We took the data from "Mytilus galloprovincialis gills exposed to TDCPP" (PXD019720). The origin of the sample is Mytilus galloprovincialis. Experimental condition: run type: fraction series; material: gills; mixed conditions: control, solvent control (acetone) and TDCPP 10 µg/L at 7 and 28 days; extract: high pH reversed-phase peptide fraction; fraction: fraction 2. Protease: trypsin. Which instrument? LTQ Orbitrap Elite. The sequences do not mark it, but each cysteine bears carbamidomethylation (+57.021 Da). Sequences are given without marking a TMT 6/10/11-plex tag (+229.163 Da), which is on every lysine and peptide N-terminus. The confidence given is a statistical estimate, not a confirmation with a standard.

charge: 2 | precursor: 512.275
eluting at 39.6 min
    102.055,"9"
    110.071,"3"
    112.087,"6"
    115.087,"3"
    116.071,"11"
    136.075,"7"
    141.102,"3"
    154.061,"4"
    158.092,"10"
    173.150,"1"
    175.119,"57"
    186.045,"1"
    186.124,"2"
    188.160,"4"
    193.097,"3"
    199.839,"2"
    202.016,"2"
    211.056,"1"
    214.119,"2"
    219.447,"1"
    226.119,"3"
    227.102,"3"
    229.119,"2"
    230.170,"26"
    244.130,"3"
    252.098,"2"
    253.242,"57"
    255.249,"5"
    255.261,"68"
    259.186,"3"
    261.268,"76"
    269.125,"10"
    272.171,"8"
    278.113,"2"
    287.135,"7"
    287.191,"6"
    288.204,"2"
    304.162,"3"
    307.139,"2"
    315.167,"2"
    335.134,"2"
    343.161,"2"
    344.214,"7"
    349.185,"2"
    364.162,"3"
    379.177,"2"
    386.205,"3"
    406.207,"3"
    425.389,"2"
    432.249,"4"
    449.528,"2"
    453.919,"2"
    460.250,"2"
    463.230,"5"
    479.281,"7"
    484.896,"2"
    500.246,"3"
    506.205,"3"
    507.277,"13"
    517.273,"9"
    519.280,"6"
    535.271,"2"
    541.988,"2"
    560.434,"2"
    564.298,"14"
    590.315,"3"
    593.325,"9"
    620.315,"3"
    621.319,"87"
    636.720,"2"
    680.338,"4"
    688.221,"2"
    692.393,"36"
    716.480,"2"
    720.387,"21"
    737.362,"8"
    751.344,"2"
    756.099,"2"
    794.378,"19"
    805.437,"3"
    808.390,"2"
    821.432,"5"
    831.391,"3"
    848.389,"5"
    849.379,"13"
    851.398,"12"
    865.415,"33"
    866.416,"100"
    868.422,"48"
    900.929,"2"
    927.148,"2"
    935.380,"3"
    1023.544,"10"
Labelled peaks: b(5) (621.32), y(1) (175.12), a(6) (692.39), whole tag (230.17), b(6) (720.39), b(4) (564.30), b(3) (507.28), precursor (1023.54), y(1)-NH3 (158.09), y(5) (517.27), immonium E (102.06), a(5) (593.33), y(7) (737.36), b(2) (344.21), immonium Y (136.08), y(2)-NH3 (287.14), a(3) (479.28), immonium R-NH3 (112.09), b(1) (287.19), y(6) (680.34), y(3)-NH3 (386.21), y(2) (304.16), y(5)-NH3 (500.25), y(4) (460.25), int. GYGG (335.13), int. GGV (214.12), int. GGVE (343.16), int. GYG (278.11)
Peptide: GGYGGVER
Confidence: 99%
PTMs: only the fixed ones
Calculated mass: 1022.5348 Da
Intensity explained: 38%
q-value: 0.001